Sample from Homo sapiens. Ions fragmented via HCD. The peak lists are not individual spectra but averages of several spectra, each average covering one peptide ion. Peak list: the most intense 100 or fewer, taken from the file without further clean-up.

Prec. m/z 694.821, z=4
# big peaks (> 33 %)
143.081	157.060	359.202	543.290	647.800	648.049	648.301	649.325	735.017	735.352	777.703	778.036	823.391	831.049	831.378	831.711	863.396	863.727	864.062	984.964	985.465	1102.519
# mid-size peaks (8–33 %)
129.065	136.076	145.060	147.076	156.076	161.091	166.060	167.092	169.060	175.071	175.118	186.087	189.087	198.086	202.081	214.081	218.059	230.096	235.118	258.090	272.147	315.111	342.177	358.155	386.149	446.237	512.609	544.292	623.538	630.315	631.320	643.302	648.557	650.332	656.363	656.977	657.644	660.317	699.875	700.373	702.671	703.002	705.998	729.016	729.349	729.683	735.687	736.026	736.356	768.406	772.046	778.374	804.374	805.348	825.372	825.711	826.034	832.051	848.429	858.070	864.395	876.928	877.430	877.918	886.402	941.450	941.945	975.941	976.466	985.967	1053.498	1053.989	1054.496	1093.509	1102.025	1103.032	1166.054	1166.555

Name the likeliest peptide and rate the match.
STPC(+57.02)GAPHSEGC(+57.02)HSSSQRPEVQKPR 99%

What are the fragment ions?
a_2 161.091, y_1 175.118, b_2 189.087, int PC(+57.02)G 315.111, int PC(+57.02)GA 386.149, y_13^3 512.609, y_22^4 623.538, y_23^4 647.800, y_23^4 iso1 648.049, y_23^4 iso2 648.301, y_23^4 iso3 648.557, y_11^2 656.363, y_17^3 656.977, y_12^2 699.875, y_12^2 iso1 700.373, y_18^3 702.671, y_18^3 iso1 703.002, y_19^3 735.017, y_19^3 iso1 735.352, y_19^3 iso2 735.687, y_19^3 iso3 736.026, y_13^2 768.406, y_21^3 777.703, y_21^3 iso1 778.036, y_21^3 iso2 778.374, y_22^3 831.049, y_22^3 iso1 831.378, y_22^3 iso2 831.711, y_22^3 iso3 832.051, y_14^2 848.429, y_23^3 863.396, y_23^3 iso1 863.727, y_23^3 iso2 864.062, y_23^3 iso3 864.395, y_15^2 876.928, y_15^2 iso1 877.430, y_15^2 iso2 877.918, y_16^2 941.450, y_16^2 iso1 941.945, y_17-NH3^2 976.466, y_17^2 984.964, y_17^2 iso1 985.465, y_17^2 iso2 985.967, y_18^2 1053.498, y_18^2 iso1 1053.989, y_18^2 iso2 1054.496, y_19-NH3^2 1093.509, y_19^2 1102.025, y_19^2 iso1 1102.519, y_19^2 iso2 1103.032, y_21^2 1166.054, y_21^2 iso1 1166.555